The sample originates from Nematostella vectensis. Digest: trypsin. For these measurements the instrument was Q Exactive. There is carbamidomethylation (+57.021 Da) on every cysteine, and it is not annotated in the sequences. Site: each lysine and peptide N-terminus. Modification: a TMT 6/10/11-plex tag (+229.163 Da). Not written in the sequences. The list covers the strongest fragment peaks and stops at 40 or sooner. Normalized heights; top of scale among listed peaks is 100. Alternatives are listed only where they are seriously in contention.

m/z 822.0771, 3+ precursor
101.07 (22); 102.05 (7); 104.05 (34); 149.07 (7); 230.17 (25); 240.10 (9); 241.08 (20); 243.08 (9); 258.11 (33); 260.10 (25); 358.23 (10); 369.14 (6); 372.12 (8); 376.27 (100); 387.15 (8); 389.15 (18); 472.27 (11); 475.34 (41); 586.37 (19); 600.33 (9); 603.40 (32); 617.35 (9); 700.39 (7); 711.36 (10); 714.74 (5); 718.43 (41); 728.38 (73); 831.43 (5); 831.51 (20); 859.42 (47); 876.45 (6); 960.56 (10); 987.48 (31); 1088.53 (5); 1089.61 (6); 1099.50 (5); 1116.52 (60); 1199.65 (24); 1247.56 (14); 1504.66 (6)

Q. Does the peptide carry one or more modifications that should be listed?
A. No, none to report.

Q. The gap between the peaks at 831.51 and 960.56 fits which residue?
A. The observed gap, 129.05, agrees with the residue mass of glutamate (E), 129.04.

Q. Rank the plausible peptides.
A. QNQQMQEMQEELDQVK, high

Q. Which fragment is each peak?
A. 376.27 (y1) | 728.38 (b4) | 1116.52 (b7) | 859.42 (b5) | 475.34 (y2) | 718.43 (y4) | 104.05 (imm. M) | 258.11 (int. QE) | 603.40 (y3) | 987.48 (b6) | 230.17 (cleaved tag) | 260.10 (int. QM) | 1199.65 (y8-H2O) | 101.07 (imm. Q) | 831.51 (y5) | 586.37 (y3-NH3) | 389.15 (int. MQE) | 1247.56 (b8) | 472.27 (b2) | 711.36 (b4-NH3) | 960.56 (y6) | 358.23 (b1) | 600.33 (b3) | 240.10 (int. QE-H2O) | 387.15 (int. QEE) | 102.05 (imm. E) | 700.39 (a4) | 1504.66 (b10) | 369.14 (int. QEE-H2O) | 1099.50 (b7-NH3) | 831.43 (a5) | 1088.53 (a7)